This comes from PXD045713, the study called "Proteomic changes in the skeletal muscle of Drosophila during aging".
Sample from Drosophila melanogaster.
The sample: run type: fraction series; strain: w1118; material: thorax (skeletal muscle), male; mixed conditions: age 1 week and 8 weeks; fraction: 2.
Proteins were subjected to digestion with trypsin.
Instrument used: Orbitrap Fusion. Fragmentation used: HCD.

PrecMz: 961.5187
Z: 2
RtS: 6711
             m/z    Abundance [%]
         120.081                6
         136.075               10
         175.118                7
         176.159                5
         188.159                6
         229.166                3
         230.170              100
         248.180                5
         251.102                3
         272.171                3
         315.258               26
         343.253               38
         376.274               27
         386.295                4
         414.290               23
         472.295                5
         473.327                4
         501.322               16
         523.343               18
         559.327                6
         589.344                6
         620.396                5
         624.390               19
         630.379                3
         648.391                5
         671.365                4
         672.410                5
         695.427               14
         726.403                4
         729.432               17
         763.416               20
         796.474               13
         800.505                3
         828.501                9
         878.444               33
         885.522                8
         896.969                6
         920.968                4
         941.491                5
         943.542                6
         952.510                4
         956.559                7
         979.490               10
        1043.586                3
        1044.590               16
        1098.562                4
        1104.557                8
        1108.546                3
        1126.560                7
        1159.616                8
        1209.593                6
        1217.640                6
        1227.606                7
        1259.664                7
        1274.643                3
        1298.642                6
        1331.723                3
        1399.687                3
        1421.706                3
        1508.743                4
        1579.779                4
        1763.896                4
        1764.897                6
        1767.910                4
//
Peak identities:
  120.081 immonium F
  230.170 intact tag
  315.258 a(1)
  343.253 b(1)
  376.274 y(1)
  386.295 a(2)
  414.290 b(2)
  473.327 a(3)
  501.322 b(3)
  523.343 y(2)
  620.396 a(4)
  624.390 y(3)
  630.379 b(4)-H2O
  648.391 b(4)
  695.427 y(4)
  763.416 b(5)
  796.474 y(5)
  878.444 b(6)
  943.542 y(6)
  952.510 prec-H2O^2
  979.490 b(7)
  1044.590 y(7)
  1098.562 a(8)
  1108.546 b(8)-H2O
  1126.560 b(8)
  1159.616 y(8)
  1209.593 b(9)-H2O
  1227.606 b(9)
  1274.643 y(9)
  1298.642 b(10)
  1399.687 b(11)
  1421.706 y(10)
  1508.743 y(11)
  1579.779 y(12)
Rank 1: (tmt)-IASFDDTFTATFK(tmt)
Probability: 0.99
PTMs: a TMT 6/10/11-plex tag on the N-terminus and a TMT 6/10/11-plex tag on K13
Chemical formula: C84[13C]8H138N16[15N]2O26
Calculated monoisotopic mass: 1921.0239 Da
Share of listed intensity explained: 73%
Cleavages seen: 12 of 12
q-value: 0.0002
Protein match: Cell adhesion molecule Dscam1 (Dscam1, Q0E9H9)
Residues: 1315-1327
Organism: Drosophila melanogaster
Likely interfering peptide: (tmt)-LESLGVGASTDYQIIYSQHGFLPR/3 at m/z 960.84, with y(1) 175.118, y(2) 272.171, b(2) 472.295, b(3) 559.327, y(5) 589.344, b(4) 672.410, y(6) 726.403, b(5) 729.432, b(6) 828.501, b(7) 885.522, y(8) 941.491, b(8) 956.559, b(9) 1043.586, y(9) 1104.557, y(10) 1217.640, b(11) 1259.664